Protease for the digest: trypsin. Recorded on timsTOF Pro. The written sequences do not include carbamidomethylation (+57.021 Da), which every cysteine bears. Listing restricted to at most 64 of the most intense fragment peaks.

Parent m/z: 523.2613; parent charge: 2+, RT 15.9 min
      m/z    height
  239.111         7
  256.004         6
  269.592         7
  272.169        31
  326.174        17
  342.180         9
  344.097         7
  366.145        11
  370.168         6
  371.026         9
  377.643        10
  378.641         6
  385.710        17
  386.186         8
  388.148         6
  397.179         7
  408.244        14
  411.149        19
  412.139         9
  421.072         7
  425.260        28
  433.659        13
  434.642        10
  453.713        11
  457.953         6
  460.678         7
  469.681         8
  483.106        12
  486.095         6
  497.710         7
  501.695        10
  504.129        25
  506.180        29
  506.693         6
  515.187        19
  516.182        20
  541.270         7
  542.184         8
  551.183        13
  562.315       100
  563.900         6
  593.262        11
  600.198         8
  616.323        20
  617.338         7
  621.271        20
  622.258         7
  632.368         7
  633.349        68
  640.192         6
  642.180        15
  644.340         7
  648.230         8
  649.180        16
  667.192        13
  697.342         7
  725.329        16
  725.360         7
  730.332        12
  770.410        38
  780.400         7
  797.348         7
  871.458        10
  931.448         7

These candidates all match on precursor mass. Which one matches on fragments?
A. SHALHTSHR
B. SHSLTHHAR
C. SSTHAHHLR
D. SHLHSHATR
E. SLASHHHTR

C - SSTHAHHLR.

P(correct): 99%
What each peak is:
y6++ 385.710
internal STHA 397.179
y3 425.260
y4 562.315
y5-NH3 616.323
b6 621.271
y5 633.349
y6 770.410
y7 871.458